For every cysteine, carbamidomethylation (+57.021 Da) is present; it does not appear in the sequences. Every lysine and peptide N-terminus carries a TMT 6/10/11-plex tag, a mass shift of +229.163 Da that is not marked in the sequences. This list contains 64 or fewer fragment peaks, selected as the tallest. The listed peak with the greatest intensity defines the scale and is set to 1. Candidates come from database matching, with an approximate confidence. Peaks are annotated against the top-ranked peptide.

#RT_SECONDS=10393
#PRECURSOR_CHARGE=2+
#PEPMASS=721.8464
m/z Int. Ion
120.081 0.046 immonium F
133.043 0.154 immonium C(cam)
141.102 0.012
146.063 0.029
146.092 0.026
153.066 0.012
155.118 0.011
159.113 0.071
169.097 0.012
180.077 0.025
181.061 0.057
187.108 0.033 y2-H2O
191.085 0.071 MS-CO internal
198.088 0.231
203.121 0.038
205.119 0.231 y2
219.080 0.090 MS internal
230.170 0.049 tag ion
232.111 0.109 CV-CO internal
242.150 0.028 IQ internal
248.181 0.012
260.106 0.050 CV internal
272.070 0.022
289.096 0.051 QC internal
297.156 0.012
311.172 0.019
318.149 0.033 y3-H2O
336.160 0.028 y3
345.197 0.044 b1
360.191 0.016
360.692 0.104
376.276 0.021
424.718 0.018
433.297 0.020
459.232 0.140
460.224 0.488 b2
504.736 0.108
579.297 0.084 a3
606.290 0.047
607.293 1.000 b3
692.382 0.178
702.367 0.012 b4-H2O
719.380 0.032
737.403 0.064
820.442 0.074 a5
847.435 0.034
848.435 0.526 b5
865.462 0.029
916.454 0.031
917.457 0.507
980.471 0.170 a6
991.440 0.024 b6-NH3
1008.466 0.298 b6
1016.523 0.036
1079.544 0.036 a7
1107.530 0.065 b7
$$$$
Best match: DDFIQCVMSV - very strong, 99%
Theoretical neutral mass: 1441.6784 Da
Mass error: -0.1 ppm
Explained intensity: 66%
From protein: Sorcin (SRI, P30626)
Location: 189-198
Cleavage: one end was not made by the enzyme

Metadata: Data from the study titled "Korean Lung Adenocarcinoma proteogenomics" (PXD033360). Organism: Homo sapiens. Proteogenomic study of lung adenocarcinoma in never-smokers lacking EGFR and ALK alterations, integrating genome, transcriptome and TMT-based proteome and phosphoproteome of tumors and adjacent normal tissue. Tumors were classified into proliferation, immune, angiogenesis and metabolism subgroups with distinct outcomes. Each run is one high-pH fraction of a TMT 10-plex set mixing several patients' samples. Experimental condition: material: lung tissue; clinical group: never-smoker lung adenocarcinoma without EGFR or ALK alteration; extract: tryptic peptides, high-pH reversed-phase fraction, global proteome; fraction: 10. Digestion was done with trypsin. Spectra were acquired by HCD fragmentation; the instrument was Q Exactive.